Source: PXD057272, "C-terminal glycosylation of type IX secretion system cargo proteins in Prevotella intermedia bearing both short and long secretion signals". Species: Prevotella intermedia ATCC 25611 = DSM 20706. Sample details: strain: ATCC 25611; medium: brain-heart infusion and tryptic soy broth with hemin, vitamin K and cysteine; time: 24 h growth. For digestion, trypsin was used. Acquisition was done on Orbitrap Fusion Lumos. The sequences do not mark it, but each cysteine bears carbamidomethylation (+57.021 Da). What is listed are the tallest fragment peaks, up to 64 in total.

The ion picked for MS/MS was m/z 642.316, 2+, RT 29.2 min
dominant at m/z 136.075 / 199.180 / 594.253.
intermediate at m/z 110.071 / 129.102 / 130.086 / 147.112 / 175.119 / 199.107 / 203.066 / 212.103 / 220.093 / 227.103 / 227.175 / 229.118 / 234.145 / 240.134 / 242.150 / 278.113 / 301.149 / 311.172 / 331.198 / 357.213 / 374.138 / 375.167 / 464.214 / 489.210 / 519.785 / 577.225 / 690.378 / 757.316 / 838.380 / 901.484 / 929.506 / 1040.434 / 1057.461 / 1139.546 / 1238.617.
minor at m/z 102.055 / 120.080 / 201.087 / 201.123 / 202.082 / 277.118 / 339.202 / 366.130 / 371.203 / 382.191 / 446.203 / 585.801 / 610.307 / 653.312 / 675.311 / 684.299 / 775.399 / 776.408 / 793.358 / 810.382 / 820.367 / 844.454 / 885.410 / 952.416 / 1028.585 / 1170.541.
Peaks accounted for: y2 (220.09), y5 (594.25), y6 (757.32), y7 (885.41), y9 (1057.46), y10 (1170.54), b2 (227.18), b6 (690.38), b8 (901.48), y2-H2O (202.08), y2-NH3 (203.07), y3-NH3 (366.13), y5-NH3 (577.23), y9-NH3 (1040.43), a2 (199.18), int ID-CO (201.12), int PN (212.10), int ID (229.12), int NY (278.11), int DGK (301.15), int YPN (375.17), int DGKY (464.21), int PNYN (489.21), imm. Y (136.08)
Putative peptide: LIDGKYPNYNS
Probability correct: 99%
Chemical formula: C58H86N14O19
Theoretical neutral mass: 1282.6194 Da
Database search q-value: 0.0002
Precursor neutral mass: 1282.617 Da
Specificity: one end was not made by the enzyme
Stretches of unproven order: D3-G4, P7-N8, N10-S11